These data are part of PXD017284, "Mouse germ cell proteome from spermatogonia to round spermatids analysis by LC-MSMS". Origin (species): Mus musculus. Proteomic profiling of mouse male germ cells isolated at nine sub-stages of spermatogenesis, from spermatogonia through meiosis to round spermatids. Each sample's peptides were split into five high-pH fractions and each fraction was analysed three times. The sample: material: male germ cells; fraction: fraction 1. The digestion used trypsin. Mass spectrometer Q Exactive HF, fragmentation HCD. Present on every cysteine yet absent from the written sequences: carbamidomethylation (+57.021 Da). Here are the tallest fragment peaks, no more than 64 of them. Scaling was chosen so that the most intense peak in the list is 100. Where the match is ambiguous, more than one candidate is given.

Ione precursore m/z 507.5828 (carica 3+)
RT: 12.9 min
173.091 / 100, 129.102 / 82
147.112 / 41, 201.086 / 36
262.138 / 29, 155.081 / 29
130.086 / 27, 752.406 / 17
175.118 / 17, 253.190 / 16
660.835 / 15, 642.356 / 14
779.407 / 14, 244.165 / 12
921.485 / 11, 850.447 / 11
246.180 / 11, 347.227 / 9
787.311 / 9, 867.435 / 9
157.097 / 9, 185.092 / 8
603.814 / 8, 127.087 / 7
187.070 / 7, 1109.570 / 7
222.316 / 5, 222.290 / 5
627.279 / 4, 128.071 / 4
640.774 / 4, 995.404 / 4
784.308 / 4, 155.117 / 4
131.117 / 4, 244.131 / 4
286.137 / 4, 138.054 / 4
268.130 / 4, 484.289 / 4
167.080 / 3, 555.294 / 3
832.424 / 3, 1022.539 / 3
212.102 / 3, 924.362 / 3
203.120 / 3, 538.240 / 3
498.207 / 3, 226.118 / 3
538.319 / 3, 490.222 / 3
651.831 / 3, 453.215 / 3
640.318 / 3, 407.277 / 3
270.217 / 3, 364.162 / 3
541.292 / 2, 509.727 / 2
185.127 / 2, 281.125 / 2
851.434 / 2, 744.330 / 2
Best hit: AEGGPSTAAHSAHTVK, 99%
Elemental formula: C63H101N21O23 | Error: -7.5 ppm | Share of listed intensity explained: 71% | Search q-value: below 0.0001 | Source protein: Deubiquitinating protein VCPIP1 (Vcpip1, Q8CDG3) | Location: 854-869 | Observed mass: 1519.727 Da | Order not fixed by the main ion series: A1-E2, S11-A12
Ion assignments:
173.091 / 100 a2, 129.102 / 82 y1-H2O
147.112 / 41 y1, 201.086 / 36 b2
262.138 / 29 ?, 155.081 / 29 int. GP
130.086 / 27 y1-NH3, 752.406 / 17 ?
175.118 / 17 ?, 253.190 / 16 ?
660.835 / 15 y14^2, 642.356 / 14 y6
779.407 / 14 y7, 244.165 / 12 ?
921.485 / 11 y9, 850.447 / 11 y8
246.180 / 11 y2, 347.227 / 9 y3
787.311 / 9 ?, 867.435 / 9 ?
157.097 / 9 int. PS-CO, 185.092 / 8 int. PS
603.814 / 8 y12^2, 127.087 / 7 int. GP-CO
187.070 / 7 int. EG, 1109.570 / 7 y11
222.316 / 5 ?, 222.290 / 5 ?
627.279 / 4 ?, 128.071 / 4 ?
640.774 / 4 ?, 995.404 / 4 ?
784.308 / 4 ?, 155.117 / 4 ?
131.117 / 4 ?, 244.131 / 4 int. TAA
286.137 / 4 int. PST, 138.054 / 4 ?
268.130 / 4 int. PST-H2O, 484.289 / 4 y4
167.080 / 3 int. PS-H2O, 555.294 / 3 y11^2
832.424 / 3 ?, 1022.539 / 3 y10
212.102 / 3 int. GGP, 924.362 / 3 ?
203.120 / 3 ?, 538.240 / 3 ?
498.207 / 3 ?, 226.118 / 3 int. TAA-H2O
538.319 / 3 ?, 490.222 / 3 ?
651.831 / 3 y14-H2O^2, 453.215 / 3 ?
640.318 / 3 ?, 407.277 / 3 ?
270.217 / 3 ?, 364.162 / 3 ?
541.292 / 2 ?, 509.727 / 2 ?
185.127 / 2 ?, 281.125 / 2 ?
851.434 / 2 ?, 744.330 / 2 ?
Another precursor seems to contribute: LKDAVAHCHEADR/3 at m/z 507.91, with 175.118 y1 | 490.222 y4 | 627.279 y5 | 787.311 y6 | 995.404 y8